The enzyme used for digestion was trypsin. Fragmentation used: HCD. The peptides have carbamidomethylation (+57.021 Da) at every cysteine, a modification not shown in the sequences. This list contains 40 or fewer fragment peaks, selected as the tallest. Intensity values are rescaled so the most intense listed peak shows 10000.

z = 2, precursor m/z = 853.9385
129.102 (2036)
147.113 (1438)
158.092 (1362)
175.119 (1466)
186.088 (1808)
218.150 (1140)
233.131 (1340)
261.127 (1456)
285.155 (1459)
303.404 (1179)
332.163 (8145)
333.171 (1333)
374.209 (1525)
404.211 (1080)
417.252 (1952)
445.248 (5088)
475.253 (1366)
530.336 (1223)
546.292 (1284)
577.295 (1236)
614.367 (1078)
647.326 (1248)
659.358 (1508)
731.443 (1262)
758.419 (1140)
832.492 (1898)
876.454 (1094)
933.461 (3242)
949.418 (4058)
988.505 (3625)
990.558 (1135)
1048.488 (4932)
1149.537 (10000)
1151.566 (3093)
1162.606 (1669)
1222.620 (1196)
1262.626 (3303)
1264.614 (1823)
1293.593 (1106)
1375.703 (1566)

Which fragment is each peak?
147.11 y(1), 218.15 y(2), 404.21 y(4), 475.25 y(5), 546.29 y(6), 933.46 y(10), 1048.49 y(11), 1149.54 y(12), 1262.63 y(13), 1375.70 y(14), 332.16 b(3), 445.25 b(4), 129.10 y(1)-H2O, 417.25 a(4), 233.13 internal M[Oxidation]L-CO, 261.13 internal M[Oxidation]L, 374.21 internal M[Oxidation]LI

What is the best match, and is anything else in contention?
IAM[Oxidation]LITDGTQTAAADAK (prob. 0.99)